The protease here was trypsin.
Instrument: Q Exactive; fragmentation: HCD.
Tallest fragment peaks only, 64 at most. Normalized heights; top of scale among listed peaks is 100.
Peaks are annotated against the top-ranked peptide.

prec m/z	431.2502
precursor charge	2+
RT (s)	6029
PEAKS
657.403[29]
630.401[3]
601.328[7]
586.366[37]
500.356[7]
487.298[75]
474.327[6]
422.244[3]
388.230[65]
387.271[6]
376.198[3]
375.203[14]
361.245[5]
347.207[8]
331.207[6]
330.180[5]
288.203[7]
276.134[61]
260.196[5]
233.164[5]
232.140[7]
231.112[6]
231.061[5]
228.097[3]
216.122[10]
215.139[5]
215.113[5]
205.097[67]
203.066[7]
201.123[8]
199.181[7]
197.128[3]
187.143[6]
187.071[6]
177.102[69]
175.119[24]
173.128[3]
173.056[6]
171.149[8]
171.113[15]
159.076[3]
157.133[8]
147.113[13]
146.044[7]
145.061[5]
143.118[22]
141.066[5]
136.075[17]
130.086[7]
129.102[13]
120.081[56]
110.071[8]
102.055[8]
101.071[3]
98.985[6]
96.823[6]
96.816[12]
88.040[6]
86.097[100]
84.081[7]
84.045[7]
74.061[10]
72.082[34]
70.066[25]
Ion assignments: 175.119 y1 +R, 232.140 y2 +G, 331.207 y3 +V, 388.230 y4 +G, 487.298 y5 +V, 586.366 y6 +V, 657.403 y7 +A, 205.097 b2 +GF, 276.134 b3 +A, 375.203 b4 +V, 215.113 y2-NH3, 177.102 a2, 347.207 a4, 422.244 parent-H2O++, 143.118 internal AV-CO, 171.113 internal AV, 72.082 V immonium, 120.081 F immonium
Match: GFAVVGVGR
Confidence: 99%
Could also be: none
Mods: none | Molecular formula: C39H64N12O10 | Theoretical neutral mass: 860.4868 Da | Precursor error: -1.1 ppm | Backbone bonds with an ion: 7 of 8 | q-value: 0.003 | Precursor neutral mass: 860.486 Da | Peptide ends: one end was not made by the enzyme | Residues the ladder does not order: G1-F2